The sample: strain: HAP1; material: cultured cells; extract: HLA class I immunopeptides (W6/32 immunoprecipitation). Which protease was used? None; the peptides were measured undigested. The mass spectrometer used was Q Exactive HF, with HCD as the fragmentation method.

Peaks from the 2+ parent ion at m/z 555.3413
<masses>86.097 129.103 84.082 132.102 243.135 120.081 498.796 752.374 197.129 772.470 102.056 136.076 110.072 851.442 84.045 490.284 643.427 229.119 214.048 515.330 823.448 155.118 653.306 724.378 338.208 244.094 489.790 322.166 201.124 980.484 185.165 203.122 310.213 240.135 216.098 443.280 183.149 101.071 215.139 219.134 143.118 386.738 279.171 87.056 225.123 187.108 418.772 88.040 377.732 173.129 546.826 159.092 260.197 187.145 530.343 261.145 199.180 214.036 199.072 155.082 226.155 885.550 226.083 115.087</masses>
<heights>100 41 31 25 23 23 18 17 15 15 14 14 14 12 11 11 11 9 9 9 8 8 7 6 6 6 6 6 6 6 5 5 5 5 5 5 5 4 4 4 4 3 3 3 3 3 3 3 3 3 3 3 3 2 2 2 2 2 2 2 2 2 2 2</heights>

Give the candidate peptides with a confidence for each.
[Gln->pyro-Glu]-QLIEKRLNL, high

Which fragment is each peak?
84.045 = a1, 84.082 = imm(K-NH3), 86.097 = imm(L/I), 87.056 = imm(N), 101.071 = imm(Q), 102.056 = imm(E), 132.102 = y1, 197.129 = a2, 225.123 = b2, 229.119 = y2-NH3, 310.213 = a3, 338.208 = b3, 377.732 = y6-H2O++, 386.738 = y6++, 443.280 = y7++, 489.790 = b8++, 515.330 = y4, 546.826 = precursor-NH3++, 643.427 = y5, 772.470 = y6, 885.550 = y7

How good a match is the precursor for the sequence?
Taking 555.3375 as the calculated m/z, the error equals +6.8 ppm.

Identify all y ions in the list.
y1, y4, y5, y6 and y7.